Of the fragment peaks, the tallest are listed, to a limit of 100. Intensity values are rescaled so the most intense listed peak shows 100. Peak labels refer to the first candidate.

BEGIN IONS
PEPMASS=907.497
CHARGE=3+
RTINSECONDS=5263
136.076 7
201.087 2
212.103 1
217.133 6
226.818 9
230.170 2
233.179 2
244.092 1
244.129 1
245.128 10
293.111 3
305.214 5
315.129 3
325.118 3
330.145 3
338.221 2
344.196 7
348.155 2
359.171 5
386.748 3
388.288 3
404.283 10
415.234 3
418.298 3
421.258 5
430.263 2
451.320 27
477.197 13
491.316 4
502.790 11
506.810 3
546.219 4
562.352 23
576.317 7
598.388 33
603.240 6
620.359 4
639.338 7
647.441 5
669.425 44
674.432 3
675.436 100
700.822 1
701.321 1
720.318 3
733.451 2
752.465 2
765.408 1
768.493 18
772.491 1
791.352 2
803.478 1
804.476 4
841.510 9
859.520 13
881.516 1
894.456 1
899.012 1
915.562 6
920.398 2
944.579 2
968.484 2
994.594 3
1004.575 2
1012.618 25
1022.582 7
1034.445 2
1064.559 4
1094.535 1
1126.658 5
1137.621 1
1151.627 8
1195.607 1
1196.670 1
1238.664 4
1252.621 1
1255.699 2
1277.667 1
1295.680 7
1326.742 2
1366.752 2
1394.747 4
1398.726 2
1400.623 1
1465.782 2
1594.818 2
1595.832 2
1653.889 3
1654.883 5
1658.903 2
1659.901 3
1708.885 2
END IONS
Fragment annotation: imm Y at 136.076; internal AE at 201.087; internal NP at 212.103; internal PF-CO at 217.133; internal EN at 244.092; internal SGV at 244.129; internal PF at 245.128; internal YE at 293.111; intact tag at 305.214; internal AEN at 315.129; internal PSY-H2O at 330.145; internal PFV at 344.196; internal PSY at 348.155; internal NPF at 359.171; b1 at 404.283; internal PFVA at 415.234; y1 at 451.320; internal PSYE at 477.197; b2 at 491.316; y6++ at 506.810; b3 at 562.352; y2 at 598.388; a4 at 647.441; y3 at 669.425; b4 at 675.436; y4 at 768.493; b5 at 772.491; b6-H2O at 841.510; b6 at 859.520; y5 at 915.562; a7 at 994.594; b7-H2O at 1004.575; y6 at 1012.618; b7 at 1022.582; y7 at 1126.658; b8 at 1151.627; b9 at 1238.664; y8 at 1255.699; b10-H2O at 1277.667; b10 at 1295.680; y9 at 1326.742; a11 at 1366.752; b11 at 1394.747; b12 at 1465.782; b13 at 1594.818; b13 isotope at 1595.832; b14 at 1708.885
ID: [TMTpro]-VSALPSYESGVAENPFVAFK[TMTpro]
Probability correct: 99%
PTMs: a TMTpro tag on the N-terminus and a TMTpro tag on K20
Formula: C114[13C]14H196N24[15N]4O36
Calculated mass: 2719.4718 Da
From protein: Cis/trans isomerase (cti, Q6MMH8)
Residues: 338-357
Protein's organism: Bdellovibrio bacteriovorus
Measured neutral mass: 2719.469 Da
Stretches of unproven order: none

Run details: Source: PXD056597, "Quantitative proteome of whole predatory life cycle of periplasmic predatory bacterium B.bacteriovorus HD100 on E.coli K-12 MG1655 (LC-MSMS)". The sample was obtained from Bdellovibrio bacteriovorus HD100. Experimental condition: strain: HD100 and K-12 MG1655; material: cell pellet; genotype: wild type; medium: Ca/HEPES buffer. Enzyme used for proteolysis: trypsin. Spectrometer: Orbitrap Fusion Lumos.